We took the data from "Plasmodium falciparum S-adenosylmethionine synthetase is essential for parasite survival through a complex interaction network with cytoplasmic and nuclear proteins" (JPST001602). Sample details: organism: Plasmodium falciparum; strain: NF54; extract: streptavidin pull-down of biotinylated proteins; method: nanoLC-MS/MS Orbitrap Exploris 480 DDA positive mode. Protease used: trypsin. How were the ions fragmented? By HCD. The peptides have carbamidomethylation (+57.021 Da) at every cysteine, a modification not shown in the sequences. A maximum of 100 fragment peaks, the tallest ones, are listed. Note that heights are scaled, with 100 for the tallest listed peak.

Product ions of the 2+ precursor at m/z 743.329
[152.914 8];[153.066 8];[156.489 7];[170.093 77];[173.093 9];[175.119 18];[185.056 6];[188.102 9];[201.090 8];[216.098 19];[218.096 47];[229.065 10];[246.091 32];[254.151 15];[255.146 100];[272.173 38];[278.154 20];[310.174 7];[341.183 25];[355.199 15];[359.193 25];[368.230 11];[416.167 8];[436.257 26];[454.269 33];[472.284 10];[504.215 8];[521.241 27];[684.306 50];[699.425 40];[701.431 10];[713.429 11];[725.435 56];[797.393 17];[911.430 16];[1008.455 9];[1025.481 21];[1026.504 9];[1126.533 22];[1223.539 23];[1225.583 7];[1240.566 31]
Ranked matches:
- NMNTNNIYNEMK [99%]
Mods: none
Cleavages seen: 8 of 11
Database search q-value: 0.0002
Observed mass: 1484.643 Da
Peaks accounted for:
278.154	y2
521.241	y4
684.306	y5
797.393	y6
911.430	y7
1025.481	y8
1126.533	y9
1240.566	y10
246.091	b2
504.215	y4-NH3
1008.455	y8-NH3
1223.539	y10-NH3
229.065	b2-NH3
218.096	a2